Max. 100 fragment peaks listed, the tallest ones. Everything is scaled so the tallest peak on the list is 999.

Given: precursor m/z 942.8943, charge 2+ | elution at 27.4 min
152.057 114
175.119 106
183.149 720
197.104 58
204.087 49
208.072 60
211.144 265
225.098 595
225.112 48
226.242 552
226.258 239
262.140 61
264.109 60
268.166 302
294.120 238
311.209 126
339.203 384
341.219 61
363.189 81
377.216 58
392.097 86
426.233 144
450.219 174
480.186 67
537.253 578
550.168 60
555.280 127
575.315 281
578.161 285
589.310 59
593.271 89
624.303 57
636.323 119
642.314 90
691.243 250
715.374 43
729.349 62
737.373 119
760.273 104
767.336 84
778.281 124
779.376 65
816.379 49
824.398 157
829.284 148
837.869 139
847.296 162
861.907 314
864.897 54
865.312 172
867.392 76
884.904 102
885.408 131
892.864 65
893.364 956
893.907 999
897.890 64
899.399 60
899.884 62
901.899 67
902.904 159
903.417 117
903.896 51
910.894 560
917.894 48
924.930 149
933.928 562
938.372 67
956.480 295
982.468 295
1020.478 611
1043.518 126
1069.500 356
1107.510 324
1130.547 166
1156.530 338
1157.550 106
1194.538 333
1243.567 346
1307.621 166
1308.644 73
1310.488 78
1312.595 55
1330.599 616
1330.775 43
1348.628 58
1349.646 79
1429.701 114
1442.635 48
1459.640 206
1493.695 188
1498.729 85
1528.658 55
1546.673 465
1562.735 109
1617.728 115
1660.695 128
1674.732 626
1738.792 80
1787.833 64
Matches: {"SHS(+79.97)GELSSPGSGM(+15.99)PTTTR": 0.99}
Formula: C71H118N23O33PS
Backbone bonds with an ion: 10 of 17
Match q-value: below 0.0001
Observed mass: 1883.774 Da
Stretches of unproven order: S1-H2, G4-E5, P9-S11, G12-M13, P14-T15
Assignments: y(1) 175.119, y(3) 377.216, y(5) 575.315, y(7) 779.376, y(10) 1020.478, y(11) 1107.510, y(12) 1194.538, y(13) 1307.621, y(15) 1493.695, y(16) 1660.695, b(2) 225.098, b(3) 392.097, b(5) 578.161, b(6) 691.243, b(7) 778.281, b(8) 865.312, b(13) 1310.488, y(7)-CH4SO 715.374, y(10)-CH4SO 956.480, y(11)-CH4SO 1043.518, y(12)-CH4SO 1130.547, y(15)-CH4SO 1429.701, y(16)-H3PO4 1562.735, b(3)-H3PO4 294.120, b(5)-H3PO4 480.186, b(6)-H3PO4 593.271, b(7)-H2O 760.273, b(8)-H3PO4 767.336, b(8)-H2O 847.296, a(2) 197.104, a(5) 550.168, p-H3PO4^2 893.907, p-CH4SO^2 910.894

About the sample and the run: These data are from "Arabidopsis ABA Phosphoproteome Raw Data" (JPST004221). Species of origin: Arabidopsis thaliana. Sample conditions: strain: Col-0; genotype: wild type; material: shoot; treatment: abscisic acid (ABA); dose: 50 µM; time: 90 min; extract: phosphopeptide enrichment (HAMMOC). Cleavage enzyme: trypsin. Setup: Q Exactive, HCD.